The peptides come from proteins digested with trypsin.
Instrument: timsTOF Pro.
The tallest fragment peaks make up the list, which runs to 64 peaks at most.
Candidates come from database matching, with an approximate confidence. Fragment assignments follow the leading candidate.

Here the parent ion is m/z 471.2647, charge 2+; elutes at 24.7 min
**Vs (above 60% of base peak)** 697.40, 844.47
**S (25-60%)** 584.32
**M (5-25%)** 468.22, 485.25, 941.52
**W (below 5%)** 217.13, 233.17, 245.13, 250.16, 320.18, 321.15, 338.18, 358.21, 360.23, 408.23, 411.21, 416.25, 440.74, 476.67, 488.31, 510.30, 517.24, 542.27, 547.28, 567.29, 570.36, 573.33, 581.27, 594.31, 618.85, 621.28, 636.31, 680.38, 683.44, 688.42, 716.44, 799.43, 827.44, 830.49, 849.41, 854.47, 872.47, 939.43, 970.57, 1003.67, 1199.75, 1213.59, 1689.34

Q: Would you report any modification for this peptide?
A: No, none to report.

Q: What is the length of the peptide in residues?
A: The peptide has 7 residues.

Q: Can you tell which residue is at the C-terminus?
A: Arginine (R).

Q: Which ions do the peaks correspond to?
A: 217.13 = a2; 245.13 = b2; 321.15 = y2-NH3; 338.18 = y2; 358.21 = b3; 360.23 = FLV internal; 468.22 = y3-NH3; 485.25 = y3; 567.29 = y4-NH3; 584.32 = y4; 680.38 = y5-NH3; 697.40 = y5; 827.44 = y6-NH3; 844.47 = y6; 941.52 = parent

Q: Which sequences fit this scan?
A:
1. PFLVFYR [0.99]

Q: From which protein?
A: Copine-5 (Cpne5, Q8JZW4), residues 199 to 205 (shared; other genes: 2).

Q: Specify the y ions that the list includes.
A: y2, y3, y4, y5 and y6.

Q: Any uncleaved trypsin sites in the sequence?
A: No.

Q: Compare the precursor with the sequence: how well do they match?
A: Error in ppm: -2.4 (calculated m/z 471.2658).